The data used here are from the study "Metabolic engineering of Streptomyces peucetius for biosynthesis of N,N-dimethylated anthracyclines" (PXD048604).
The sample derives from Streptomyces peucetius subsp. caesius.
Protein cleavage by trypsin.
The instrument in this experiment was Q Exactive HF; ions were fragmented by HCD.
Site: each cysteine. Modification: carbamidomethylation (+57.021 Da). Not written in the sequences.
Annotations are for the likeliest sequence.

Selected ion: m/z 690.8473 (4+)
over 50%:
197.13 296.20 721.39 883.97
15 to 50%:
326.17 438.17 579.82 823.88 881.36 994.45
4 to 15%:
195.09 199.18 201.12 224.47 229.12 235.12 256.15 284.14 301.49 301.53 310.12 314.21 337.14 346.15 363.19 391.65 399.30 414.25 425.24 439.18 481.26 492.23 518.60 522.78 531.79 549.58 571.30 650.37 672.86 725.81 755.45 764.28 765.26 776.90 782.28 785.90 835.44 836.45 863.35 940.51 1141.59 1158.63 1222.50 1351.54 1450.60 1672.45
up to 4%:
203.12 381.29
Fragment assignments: y_4 = 414.25; y_10 = 1158.63; y_10^2+ = 579.82; y_11^2+ = 672.86; y_12^2+ = 721.39; y_12^3+ = 481.26; y_13^2+ = 785.90; y_14^2+ = 835.44; y_15^2+ = 883.97; y_16^2+ = 940.51; b_2 = 195.09; b_3 = 310.12; b_4 = 438.17; b_7 = 782.28; b_7^2+ = 391.65; b_8 = 881.36; b_9 = 994.45; y_6-17 = 650.37; y_7-17 = 836.45; y_9-17^2+ = 522.78; y_10-17 = 1141.59; y_10-17^2+ = 571.30; y_13-18^2+ = 776.90; b_7-18 = 764.28; b_7-17 = 765.26; b_8-18 = 863.35; int PV = 197.13; int VE = 229.12; int PH = 235.12; int PW-28 = 256.15; int PW = 284.14; int PVE = 326.17; int WPHA = 492.23
Peptide: GHDQPCSVLPVEPWPHAWPRPAAR (almost certain, 99%)
Mods: only the fixed ones | Elemental formula: C125H182N38O32S | Monoisotopic mass: 2759.3503 Da | Error: +3.5 ppm | Share of listed intensity explained: 71% | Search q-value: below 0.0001 | Residues whose order the peaks leave open: G1-H2, P5-S7, P15-R20, P21-R24
Probably mixed in: LSLIPVVEGEDEAKDDTDK, charge 3, m/z 691.68; its peaks: b_2 = 201.12; b_3 = 314.21; y_3 = 363.19; y_11 = 1222.50; y_12 = 1351.54